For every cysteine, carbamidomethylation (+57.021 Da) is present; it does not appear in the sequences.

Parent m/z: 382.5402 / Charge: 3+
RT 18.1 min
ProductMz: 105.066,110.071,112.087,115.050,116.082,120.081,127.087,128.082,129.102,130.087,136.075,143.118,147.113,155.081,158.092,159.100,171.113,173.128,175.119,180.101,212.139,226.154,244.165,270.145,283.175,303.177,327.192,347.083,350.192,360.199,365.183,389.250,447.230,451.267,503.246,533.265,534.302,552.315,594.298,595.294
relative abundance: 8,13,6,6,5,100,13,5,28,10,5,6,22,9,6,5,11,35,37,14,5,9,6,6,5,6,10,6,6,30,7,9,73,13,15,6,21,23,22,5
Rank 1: GPKPATFSGQR [confident, 99%]
PTMs: none
Formula: C50H80N16O15
Precursor mass error: -0.1 ppm
Share of listed intensity explained: 61%
Backbone bonds with an ion: 8 of 10
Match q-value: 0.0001
Observed mass: 1144.599 Da
Order not fixed by the main ion series: G1-P2, P4-A5
Ion assignments:
  120.081 F immonium
  447.230 y4
  175.119 y1
  360.199 y3
  552.315 b6
  594.298 y5
  534.302 b6-H2O
  127.087 a2
  451.267 b5
  226.154 int PK
  155.081 b2
  303.177 y2
  270.145 int PAT
  350.192 b7(2+)
  158.092 y1-NH3
  112.087 R-NH3 immonium
  283.175 b3

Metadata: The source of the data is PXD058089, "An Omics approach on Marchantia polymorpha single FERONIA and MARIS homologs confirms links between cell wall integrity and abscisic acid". The sample was prepared from Marchantia polymorpha. Conditions of this sample: run type: fraction series; material: thallus with rhizoids; pooled conditions: Tak-1, Tak-2, Mpfer-1, Mpmri-1; extract: strong cation exchange fractionation; fraction: SCX fraction 8. Peptides were produced with trypsin as the protease. The mass spectrometer used was Q Exactive Plus, with HCD as the fragmentation method.